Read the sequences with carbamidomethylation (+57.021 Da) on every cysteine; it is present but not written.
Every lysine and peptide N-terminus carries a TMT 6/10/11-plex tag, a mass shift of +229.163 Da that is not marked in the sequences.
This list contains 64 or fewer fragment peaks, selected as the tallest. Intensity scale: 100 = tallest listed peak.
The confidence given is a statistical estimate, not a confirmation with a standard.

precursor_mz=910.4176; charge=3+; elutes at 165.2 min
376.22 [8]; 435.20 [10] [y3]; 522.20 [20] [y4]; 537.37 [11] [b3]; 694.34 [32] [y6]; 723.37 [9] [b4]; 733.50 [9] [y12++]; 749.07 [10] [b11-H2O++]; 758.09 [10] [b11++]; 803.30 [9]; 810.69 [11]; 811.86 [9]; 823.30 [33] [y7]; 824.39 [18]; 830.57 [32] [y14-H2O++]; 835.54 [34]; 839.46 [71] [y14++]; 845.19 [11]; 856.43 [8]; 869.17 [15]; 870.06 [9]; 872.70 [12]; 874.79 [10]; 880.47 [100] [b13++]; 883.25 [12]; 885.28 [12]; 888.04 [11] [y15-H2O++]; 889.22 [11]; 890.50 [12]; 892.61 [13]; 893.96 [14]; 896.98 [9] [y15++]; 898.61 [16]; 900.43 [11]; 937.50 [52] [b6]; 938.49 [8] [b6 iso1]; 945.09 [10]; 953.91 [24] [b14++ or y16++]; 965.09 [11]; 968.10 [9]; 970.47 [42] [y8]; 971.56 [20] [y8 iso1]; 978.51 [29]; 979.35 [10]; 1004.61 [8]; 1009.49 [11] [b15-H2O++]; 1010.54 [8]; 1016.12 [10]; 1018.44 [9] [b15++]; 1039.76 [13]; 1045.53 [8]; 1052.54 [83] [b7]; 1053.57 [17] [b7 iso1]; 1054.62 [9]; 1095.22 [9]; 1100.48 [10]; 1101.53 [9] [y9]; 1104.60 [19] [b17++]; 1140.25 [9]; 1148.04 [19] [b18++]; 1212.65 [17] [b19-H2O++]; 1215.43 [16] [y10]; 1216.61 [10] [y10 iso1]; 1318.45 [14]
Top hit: GSYWTLDPDSYNMFEN(deam)GSFLR, strong, 95%
PTMs: deamidation on N16 | Precursor error: -0.3 ppm | Intensity explained: 63% | Bonds covered: 12 of 20 | Neutral mass: 2728.231 Da

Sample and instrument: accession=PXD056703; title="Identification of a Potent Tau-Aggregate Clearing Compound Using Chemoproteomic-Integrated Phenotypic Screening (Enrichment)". Material from Homo sapiens was analysed. Experimental condition: strain: SH-SY5Y; material: cell lysate; extract: streptavidin enrichment of probe-labelled proteins. Proteins were subjected to digestion with trypsin. Which instrument and fragmentation? Orbitrap Fusion Lumos and CID. Fragments were measured at unit resolution, so match them within 0.5 m/z.